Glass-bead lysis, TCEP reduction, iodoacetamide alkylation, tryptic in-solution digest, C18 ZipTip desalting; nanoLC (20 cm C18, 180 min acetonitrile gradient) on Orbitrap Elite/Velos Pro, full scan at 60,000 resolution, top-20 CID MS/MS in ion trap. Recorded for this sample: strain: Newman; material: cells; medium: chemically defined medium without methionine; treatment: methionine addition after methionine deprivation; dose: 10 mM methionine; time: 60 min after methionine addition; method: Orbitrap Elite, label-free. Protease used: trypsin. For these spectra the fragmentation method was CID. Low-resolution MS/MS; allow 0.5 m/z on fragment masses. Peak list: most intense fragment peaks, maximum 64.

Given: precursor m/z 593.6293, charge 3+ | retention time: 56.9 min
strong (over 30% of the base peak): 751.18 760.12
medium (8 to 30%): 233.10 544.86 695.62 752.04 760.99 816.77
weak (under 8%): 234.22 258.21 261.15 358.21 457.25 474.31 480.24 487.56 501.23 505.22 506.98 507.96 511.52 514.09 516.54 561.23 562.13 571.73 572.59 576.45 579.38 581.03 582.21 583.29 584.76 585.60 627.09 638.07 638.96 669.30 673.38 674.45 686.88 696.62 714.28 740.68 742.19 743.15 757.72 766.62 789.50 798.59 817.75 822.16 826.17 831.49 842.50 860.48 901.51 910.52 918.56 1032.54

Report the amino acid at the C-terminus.
K (lysine).

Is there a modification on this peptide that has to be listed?
Negative.

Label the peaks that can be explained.
638.07 y10++ | 695.62 y11++ +D | 760.12 y12++ +E | 544.86 y13+++ +I | 261.15 b2 +FI | 751.18 y12-H2O++ | 233.10 a2 | 816.77 y13++ or b13++

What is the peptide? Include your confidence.
FIEDNKNGFKEFYK
Estimated confidence: 99%

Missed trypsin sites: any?
After K6 and K10; 2 in total.

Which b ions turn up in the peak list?
b2.